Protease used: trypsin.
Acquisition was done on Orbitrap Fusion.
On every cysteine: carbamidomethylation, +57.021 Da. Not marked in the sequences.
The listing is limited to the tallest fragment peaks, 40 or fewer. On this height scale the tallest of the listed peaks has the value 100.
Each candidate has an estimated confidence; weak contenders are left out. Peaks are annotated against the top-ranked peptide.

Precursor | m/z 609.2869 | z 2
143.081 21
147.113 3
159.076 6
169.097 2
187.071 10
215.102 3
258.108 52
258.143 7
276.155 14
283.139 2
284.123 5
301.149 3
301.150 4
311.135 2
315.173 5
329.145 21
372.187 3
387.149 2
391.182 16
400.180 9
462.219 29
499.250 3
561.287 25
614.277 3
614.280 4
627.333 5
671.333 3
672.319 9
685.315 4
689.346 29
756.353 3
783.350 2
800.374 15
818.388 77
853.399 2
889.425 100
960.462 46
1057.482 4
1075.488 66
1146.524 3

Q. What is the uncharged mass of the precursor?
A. 1216.559 Da. Working: subtract the proton mass 1.00728 from the m/z, then multiply by 2.

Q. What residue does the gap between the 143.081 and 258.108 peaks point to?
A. The spacing comes out at 115.027. That corresponds to aspartate (D), residue mass 115.027.

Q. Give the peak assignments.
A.
143.081	b2
147.113	y1
159.076	int. AD-CO
187.071	int. AD
258.108	b3
258.143	y2-H2O
276.155	y2
301.150	a4
311.135	b4-H2O
329.145	b4
372.187	a5
387.149	int. DAAE
391.182	y3
400.180	b5
462.219	y4
561.287	y5
671.333	y6-H2O
672.319	y6-NH3
689.346	y6
756.353	b8
800.374	y7-H2O
818.388	y7
889.425	y8
960.462	y9
1057.482	y10-H2O
1075.488	y10
1146.524	y11

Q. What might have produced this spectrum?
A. AADAAEQVADEK
Match confidence: 99%

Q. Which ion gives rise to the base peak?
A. The ion at m/z 889.425 is y8, corresponding to the last 8 residues (AEQVADEK), charge 1+.